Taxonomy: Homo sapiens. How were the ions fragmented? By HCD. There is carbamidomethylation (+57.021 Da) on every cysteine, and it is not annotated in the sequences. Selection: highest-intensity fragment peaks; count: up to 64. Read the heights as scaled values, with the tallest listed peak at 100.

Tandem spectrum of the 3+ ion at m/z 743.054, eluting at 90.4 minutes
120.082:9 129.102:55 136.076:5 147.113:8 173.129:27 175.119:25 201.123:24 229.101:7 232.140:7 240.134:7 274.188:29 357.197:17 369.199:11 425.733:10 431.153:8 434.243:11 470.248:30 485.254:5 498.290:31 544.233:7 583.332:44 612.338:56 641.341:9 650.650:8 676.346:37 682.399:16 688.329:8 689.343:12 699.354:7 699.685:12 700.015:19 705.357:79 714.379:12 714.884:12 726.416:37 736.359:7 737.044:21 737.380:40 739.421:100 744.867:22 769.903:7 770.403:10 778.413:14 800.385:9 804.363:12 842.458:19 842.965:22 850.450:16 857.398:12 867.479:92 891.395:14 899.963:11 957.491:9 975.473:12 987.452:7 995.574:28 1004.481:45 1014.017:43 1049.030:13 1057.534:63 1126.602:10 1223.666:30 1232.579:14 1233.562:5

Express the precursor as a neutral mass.
Taking the proton mass 1.00728 off the m/z and then multiplying by 3 gives 2226.140 Da.

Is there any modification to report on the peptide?
No modification to report.

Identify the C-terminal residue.
The residue is arginine (R).

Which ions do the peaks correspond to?
Imm-F 120.082
a2 173.129
y1 175.119
b2 201.123
internal-PM 229.101
y2 232.140
b3-H2O 240.134
internal-PMK 357.197
y3 369.199
y8-NH3^2 425.733
y8^2 434.243
y4 470.248
internal-PMKQ 485.254
y9^2 498.290
b6 544.233
y5 583.332
y11^2 612.338
internal-PMKQGV 641.341
y19^3 676.346
y6 682.399
y20^3 705.357
y13^2 714.379
y13^2+i 714.884
b14-NH3^2 736.359
p-H2O^3 737.044
p-NH3^3 737.380
y7 739.421
b14^2 744.867
y14-NH3^2 769.903
y14-NH3^2+i 770.403
y14^2 778.413
b8 800.385
y15^2 842.458
y15^2+i 842.965
y8-NH3 850.450
y8 867.479
y16^2 899.963
b10-NH3 987.452
y9 995.574
b10 1004.481
y19^2 1014.017
y20-NH3^2 1049.030
y20^2 1057.534
y10 1126.602
y11 1223.666
b12 1232.579

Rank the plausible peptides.
ISGGNDKQGFPMKQGVLTHGR
Assignment confidence: 0.99